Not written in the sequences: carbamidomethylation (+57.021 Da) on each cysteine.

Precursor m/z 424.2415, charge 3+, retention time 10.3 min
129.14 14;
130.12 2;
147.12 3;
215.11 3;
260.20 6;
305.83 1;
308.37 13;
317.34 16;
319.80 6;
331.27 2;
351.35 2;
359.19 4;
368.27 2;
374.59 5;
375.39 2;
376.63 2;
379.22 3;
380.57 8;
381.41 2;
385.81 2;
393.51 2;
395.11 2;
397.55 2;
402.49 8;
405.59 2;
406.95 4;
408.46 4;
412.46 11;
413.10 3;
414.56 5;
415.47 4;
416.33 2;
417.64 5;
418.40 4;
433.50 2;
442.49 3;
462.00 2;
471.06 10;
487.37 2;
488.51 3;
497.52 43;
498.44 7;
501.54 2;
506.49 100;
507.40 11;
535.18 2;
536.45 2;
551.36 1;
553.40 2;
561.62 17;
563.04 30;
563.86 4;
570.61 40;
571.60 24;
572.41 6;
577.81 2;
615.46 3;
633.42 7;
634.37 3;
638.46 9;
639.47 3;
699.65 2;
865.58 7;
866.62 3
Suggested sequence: MKAGIHPNFKK
Confidence: near certain, 99%
Formula: C58H95N17O13S
Calculated mass: 1269.7016 Da
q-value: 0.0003
From protein: Large ribosomal subunit protein bL31 (rpmE, Q03223)
Position in protein: 1-11
Measured neutral mass: 1269.703 Da
What each peak is: 129.14 [y1-18] | 147.12 [y1] | 260.20 [b2] | 317.34 [y5^2] | 319.80 [b6^2] | 385.81 [y6^2] | 442.49 [y7^2] | 471.06 [y8^2] | 506.49 [y9^2] | 563.04 [b10^2] | 570.61 [y10^2] | 633.42 [y5] | 634.37 [y5 13C] | 638.46 [b6] | 639.47 [b6 13C]

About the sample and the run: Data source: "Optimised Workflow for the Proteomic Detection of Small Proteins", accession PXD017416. Sample organism: Bacillus subtilis subsp. subtilis str. 168. Sample conditions: strain: 168 trp+; material: cells (intracellular proteins); extract: Arg-C digest; method: LTQ Orbitrap Elite, CID. Fragmentation | CID. Fragments were measured at unit resolution, so match them within 0.5 m/z.